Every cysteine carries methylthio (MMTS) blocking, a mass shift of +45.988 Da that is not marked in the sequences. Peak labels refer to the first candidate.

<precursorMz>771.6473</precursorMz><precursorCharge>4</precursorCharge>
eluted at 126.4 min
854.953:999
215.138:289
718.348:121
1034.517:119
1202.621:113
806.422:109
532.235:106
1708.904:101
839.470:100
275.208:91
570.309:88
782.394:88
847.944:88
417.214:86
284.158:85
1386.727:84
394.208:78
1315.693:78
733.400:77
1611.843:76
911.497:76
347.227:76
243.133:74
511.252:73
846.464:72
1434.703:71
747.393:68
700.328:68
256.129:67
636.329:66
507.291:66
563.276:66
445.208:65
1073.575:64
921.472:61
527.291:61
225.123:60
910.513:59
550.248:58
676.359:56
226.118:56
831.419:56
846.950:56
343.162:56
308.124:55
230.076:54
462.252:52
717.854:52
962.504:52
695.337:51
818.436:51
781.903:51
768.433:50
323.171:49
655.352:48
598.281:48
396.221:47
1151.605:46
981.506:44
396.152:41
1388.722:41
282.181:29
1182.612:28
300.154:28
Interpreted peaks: 275.208 y2 | 527.291 y4 | 655.352 y5 | 768.433 y6 | 839.470 y7 | 910.513 y8 | 1073.575 y9 | 1202.621 y10 | 1315.693 y11 | 1386.727 y12 | 1611.843 y14 | 806.422 y14++ | 1708.904 y15 | 854.953 y15++ | 570.309 y15+++ | 911.497 y16++ | 243.133 b2 | 300.154 b3 | 550.248 b5 | 718.348 b7 | 831.419 b8 | 225.123 b2-H2O | 445.208 b4-H2O | 532.235 b5-H2O | 700.328 b7-H2O | 215.138 a2 | 226.118 PQ internal | 230.076 ND internal | 256.129 SPA internal | 282.181 PAI internal | 308.124 GYS internal | 323.171 PPQ internal | 343.162 IND internal | 394.208 PPQA internal | 396.221 PAIN internal | 507.291 PPQAI internal | 511.252 PAIND internal | 636.329 PPQAIE internal
Top hit: EIGYSPAINDTTLPPQAIEYAALQHDKK [99%]
Calculated mass: 3082.5611 Da
Mass error: -0.3 ppm
Intensity explained: 70%
Bond coverage: 18 of 27
Protein match: 1-acyl-sn-glycerol-3-phosphate acyltransferase (SLC1, P33333)
Organism: Saccharomyces cerevisiae
Order not fixed by the main ion series: E1-I2, Y4-S5, P6-A7, N9-T12, P15-Q16, H25-D26

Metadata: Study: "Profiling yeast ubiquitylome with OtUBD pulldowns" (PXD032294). The sample was sourced from Saccharomyces cerevisiae. The sample: material: whole cell lysate, affinity pulldown eluate; medium: YPD; time: mid-exponential phase. The enzyme used for digestion was trypsin. For these measurements the instrument was Q Exactive.